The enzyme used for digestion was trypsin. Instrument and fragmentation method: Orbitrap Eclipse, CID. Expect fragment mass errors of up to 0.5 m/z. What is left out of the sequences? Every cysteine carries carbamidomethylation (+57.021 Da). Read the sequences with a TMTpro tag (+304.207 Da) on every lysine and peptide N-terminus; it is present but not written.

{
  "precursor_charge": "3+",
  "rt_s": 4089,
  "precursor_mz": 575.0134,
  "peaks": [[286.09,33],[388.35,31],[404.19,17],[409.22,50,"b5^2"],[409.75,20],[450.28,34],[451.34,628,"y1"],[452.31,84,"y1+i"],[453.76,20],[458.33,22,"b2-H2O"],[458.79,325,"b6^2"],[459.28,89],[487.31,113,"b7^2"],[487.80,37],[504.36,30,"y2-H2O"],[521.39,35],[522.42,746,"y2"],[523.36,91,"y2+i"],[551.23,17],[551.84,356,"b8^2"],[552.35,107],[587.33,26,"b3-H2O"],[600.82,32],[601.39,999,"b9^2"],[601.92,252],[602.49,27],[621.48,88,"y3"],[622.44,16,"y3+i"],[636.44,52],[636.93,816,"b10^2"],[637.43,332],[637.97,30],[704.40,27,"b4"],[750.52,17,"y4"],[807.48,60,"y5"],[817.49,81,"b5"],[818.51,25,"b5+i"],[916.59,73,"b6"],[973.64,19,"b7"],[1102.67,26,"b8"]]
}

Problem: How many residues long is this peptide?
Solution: It has 11 residues.

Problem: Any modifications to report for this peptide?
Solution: No.

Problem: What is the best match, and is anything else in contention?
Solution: NGEVLVGEVAK
Match probability: 99%

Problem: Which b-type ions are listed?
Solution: b4, b5, b6, b7, b8, b9 and b10.

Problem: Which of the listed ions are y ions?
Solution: y1, y2, y3, y4 and y5.